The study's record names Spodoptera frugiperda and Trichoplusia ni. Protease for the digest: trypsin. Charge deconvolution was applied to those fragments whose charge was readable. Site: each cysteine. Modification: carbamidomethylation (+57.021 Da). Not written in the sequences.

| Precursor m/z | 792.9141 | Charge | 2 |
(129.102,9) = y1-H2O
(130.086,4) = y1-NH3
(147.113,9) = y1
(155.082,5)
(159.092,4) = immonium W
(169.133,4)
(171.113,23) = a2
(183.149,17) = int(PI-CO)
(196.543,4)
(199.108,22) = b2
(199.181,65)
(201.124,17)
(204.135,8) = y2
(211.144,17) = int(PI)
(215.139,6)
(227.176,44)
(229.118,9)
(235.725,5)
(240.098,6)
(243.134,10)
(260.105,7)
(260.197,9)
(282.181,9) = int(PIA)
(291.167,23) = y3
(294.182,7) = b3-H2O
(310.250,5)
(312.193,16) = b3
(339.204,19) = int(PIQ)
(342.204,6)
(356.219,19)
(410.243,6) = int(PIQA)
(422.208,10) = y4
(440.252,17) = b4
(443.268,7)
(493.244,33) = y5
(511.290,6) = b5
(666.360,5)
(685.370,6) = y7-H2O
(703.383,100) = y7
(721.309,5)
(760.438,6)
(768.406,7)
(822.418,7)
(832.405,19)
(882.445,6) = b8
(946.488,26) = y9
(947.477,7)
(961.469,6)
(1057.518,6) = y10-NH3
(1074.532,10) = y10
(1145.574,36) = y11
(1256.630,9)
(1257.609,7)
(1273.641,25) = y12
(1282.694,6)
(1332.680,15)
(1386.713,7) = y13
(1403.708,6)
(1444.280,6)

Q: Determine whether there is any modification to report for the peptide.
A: No modification to report.

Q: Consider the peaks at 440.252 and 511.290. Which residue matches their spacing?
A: For a gap of 71.038, the match is alanine (A), with residue mass 71.037.

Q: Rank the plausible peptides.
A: TPIQAQGWPIAMSGK (high)

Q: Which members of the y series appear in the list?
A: y1, y2, y3, y4, y5, y7, y9, y10, y11, y12 and y13.

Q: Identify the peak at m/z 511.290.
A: The ion b5 gives the peak at m/z 511.290; it corresponds to the first 5 residues (TPIQA), charge 1+.

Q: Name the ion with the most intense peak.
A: m/z 703.383 is y7: the last 7 residues (PIAMSGK), charge 1+.

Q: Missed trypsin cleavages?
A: No.